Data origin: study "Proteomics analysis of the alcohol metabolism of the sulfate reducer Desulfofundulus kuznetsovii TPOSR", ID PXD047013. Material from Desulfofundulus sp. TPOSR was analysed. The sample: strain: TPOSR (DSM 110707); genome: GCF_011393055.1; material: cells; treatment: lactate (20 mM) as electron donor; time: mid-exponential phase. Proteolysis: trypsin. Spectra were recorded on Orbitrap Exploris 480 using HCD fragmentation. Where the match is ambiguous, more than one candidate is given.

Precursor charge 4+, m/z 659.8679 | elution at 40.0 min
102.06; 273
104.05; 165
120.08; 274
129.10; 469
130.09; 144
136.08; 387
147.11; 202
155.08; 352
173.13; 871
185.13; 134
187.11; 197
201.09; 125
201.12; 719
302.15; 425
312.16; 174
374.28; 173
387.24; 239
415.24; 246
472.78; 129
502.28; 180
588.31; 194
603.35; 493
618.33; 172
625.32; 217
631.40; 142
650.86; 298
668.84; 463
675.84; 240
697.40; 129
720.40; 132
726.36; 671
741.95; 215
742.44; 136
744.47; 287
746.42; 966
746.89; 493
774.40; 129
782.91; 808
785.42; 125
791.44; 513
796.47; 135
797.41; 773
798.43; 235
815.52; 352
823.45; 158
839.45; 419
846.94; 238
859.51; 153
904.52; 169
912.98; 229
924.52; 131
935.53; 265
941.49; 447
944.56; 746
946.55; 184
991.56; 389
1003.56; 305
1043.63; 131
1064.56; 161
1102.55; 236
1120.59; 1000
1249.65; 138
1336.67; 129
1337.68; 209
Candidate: IRFLTLAEVTGVSGQEGD(+14.02)FEVKVK
Estimated confidence: about even, 60%
Other possibilities: IRFLTLAEVTGVSGQEGDFE(+14.02)VKVK [less likely, 25%]
Fragment assignments for the leading candidate:
| m/z | ion |
|---|---|
| 147.11 | y1 |
| 374.28 | y3 |
| 935.53 | y8 |
| 1064.56 | y9 |
| 1249.65 | y11 |
| 625.32 | y11 2+ |
| 1336.67 | y12 |
| 668.84 | y12 2+ |
| 746.89 | y14 2+ |
| 797.41 | y15 2+ |
| 846.94 | y16 2+ |
| 631.40 | b5 |
| 744.47 | b6 |
| 815.52 | b7 |
| 944.56 | b8 |
| 472.78 | b8 2+ |
| 1043.63 | b9 |
| 129.10 | y1-H2O |
| 130.09 | y1-NH3 |
| 102.06 | imm. E |
| 120.08 | imm. F |
| 1337.68 | y12 iso1 |